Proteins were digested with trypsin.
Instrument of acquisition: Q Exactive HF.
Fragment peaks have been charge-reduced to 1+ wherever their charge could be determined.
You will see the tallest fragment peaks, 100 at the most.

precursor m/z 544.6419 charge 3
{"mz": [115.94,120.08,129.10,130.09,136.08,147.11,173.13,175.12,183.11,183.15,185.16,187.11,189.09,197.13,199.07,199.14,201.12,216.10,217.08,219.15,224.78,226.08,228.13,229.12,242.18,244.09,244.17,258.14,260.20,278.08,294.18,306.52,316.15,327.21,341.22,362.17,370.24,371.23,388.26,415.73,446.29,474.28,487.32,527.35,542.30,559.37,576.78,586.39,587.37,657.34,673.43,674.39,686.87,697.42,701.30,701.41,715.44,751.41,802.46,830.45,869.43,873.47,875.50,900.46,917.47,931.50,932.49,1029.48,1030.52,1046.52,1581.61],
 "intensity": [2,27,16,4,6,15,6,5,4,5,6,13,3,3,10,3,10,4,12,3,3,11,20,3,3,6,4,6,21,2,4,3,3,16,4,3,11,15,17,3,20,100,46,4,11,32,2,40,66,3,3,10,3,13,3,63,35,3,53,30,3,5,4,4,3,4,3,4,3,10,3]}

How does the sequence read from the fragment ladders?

At charge 3+, a precursor m/z of 544.6419 gives a neutral mass of 1630.904 Da.

From a start of water plus a proton (19.018), the y ions read from the C-terminal end:
y1 147.11: +128.09 = K
y2 260.20: +113.09 = L/I
y3 388.26: +128.06 = Q
y4 487.32: +99.06 = V
y5 586.39: +99.07 = V
y6 715.44: +129.05 = E
y7 802.46: +87.02 = S
y8 931.50: +129.04 = E
Subtracting the last y ion from MH+: 700.41 = an unread stretch

b series, read from the N-terminus, starting from a proton (1.007):
b? 474.28: +473.27 = an unread stretch
b? 587.37: +113.09 = L/I
b? 701.41: +114.04 = N
b? 830.45: +129.04 = E
b? 917.47: +87.02 = S
b? 1046.52: +129.05 = E

Putting the steps together: [473.27 Da]LNESEVVQLK. This is not a full sequence. Mass does not tell L from I, so L stands for either.

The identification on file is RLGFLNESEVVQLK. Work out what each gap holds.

RLGF weighs 473.275, for the gap of 473.27.
Whole peptide: calculated 1630.904 Da, measured 1630.904.

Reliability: 0.99
Peak annotations:
  147.11 y1 +K
  260.20 y2 +L
  388.26 y3 +Q
  487.32 y4 +V
  244.17 y4++
  586.39 y5 +V
  715.44 y6 +E
  802.46 y7 +S
  931.50 y8 +E
  474.28 b4
  587.37 b5 +L
  701.41 b6 +N
  830.45 b7 +E
  415.73 b7++
  917.47 b8 +S
  1046.52 b9 +E
  686.87 b12++ +VVQ
  129.10 y1-H2O
  130.09 y1-NH3
  242.18 y2-H2O
  370.24 y3-H2O
  371.23 y3-NH3
  697.42 y6-H2O
  900.46 b8-NH3
  1029.48 b9-NH3
  446.29 a4
  559.37 a5
  189.09 int ES-CO
  199.07 int ES-H2O
  199.14 int VV
  201.12 int EV-CO
  216.10 int NE-CO
  217.08 int ES
  226.08 int NE-H2O
  228.13 int LN
  229.12 int EV
  244.09 int NE
  316.15 int SEV
  327.21 int VVQ
  341.22 int VQL
  120.08 immonium F